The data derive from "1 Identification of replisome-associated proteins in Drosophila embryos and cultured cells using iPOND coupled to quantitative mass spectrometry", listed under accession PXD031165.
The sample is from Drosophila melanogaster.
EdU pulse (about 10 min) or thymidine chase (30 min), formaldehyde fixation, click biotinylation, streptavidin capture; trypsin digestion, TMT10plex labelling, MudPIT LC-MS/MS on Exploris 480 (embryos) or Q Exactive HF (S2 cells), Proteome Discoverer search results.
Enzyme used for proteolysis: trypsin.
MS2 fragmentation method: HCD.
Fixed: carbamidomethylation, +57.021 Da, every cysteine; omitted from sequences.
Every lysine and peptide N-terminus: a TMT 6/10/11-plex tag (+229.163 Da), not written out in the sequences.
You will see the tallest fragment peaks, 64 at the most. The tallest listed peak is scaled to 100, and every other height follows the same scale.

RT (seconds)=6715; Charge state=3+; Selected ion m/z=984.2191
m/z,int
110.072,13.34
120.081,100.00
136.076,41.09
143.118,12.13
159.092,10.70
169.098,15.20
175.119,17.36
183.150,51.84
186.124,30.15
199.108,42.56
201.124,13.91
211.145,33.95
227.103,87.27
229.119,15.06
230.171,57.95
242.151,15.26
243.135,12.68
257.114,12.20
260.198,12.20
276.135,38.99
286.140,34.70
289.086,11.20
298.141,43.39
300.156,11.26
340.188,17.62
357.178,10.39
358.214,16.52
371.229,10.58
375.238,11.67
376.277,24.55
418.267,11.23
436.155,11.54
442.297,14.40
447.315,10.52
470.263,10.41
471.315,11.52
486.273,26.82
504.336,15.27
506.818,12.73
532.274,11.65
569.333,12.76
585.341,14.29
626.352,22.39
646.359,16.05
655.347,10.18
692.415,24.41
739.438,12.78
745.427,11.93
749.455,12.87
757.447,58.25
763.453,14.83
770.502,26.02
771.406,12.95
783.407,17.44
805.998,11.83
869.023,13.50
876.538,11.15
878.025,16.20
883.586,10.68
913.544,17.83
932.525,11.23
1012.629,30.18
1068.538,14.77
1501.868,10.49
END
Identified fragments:
- 136.076: imm(Y)
- 230.171: intact tag
- 376.277: y1
- 447.315: y2
- 504.336: y3
- 692.415: y5
- 763.453: y6
- 770.502: b6
- 876.538: y7
- 883.586: b7
- 1012.629: b8
Proposed peptides:
#1 GVGLTLIEVAEGYTVDDIIASTGAK	fairly high
Modifications: only the fixed ones; Chemical formula: C126[13C]8H222N28[15N]2O43; Calculated mass: 2949.6316 Da; Backbone bonds with an ion: 9 of 24; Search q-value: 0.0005